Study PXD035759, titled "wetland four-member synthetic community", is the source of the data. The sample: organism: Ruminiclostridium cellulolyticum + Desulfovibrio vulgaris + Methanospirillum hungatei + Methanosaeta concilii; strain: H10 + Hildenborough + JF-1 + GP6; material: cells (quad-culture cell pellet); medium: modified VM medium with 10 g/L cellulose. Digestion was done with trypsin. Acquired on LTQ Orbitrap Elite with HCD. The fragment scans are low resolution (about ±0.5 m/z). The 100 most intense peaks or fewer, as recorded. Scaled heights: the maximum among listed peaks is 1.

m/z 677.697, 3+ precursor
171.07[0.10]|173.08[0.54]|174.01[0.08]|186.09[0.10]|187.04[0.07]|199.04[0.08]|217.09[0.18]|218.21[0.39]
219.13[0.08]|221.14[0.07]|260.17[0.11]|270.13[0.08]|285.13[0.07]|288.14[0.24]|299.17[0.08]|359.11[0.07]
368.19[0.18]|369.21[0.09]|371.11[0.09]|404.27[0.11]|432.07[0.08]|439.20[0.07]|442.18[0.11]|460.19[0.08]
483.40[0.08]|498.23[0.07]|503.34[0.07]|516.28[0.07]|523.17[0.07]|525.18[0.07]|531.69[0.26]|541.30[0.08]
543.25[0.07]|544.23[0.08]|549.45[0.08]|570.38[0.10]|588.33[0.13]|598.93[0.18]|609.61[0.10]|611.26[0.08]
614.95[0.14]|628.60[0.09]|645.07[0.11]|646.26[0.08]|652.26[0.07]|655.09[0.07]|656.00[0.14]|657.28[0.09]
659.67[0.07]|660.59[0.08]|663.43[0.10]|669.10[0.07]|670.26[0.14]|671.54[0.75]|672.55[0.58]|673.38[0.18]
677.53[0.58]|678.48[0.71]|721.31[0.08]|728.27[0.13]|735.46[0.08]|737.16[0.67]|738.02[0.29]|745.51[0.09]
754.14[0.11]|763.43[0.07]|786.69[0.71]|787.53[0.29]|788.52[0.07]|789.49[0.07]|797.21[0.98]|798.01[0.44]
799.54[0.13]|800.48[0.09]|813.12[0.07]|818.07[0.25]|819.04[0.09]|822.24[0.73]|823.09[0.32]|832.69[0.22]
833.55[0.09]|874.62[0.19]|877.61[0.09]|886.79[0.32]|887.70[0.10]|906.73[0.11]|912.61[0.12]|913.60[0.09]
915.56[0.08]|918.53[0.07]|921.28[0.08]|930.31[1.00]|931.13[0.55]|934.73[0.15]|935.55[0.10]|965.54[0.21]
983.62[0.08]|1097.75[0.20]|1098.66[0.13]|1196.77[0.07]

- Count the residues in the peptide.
  Its length is 20 residues.

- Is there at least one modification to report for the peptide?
  No modifications to list.

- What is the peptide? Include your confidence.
  #1 TASEAVEFVNALKPAVADAK, near certain

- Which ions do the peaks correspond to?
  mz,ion
173.08,b2
218.21,y2
260.17,b3
404.27,y4
442.18,b5-18
460.19,b5
483.40,y10-18^2+
503.34,y5
541.30,b6-18
549.45,y11^2+
598.93,y12^2+
671.54,y7
737.16,y14^2+
786.69,y15^2+
799.54,y8
813.12,y16-18^2+
822.24,y16^2+
886.79,y17^2+
912.61,y9
930.31,y18^2+
965.54,y19^2+
983.62,y10
1097.75,y11
1098.66,y11 isotope
1196.77,y12

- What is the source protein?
  Multifunctional fusion protein (tpiA, B8I4U5, Ruminiclostridium cellulolyticum), residues 413 to 432.

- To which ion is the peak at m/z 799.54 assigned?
  For m/z 799.54, the assignment is y8: the last 8 residues (KPAVADAK), charge 1+.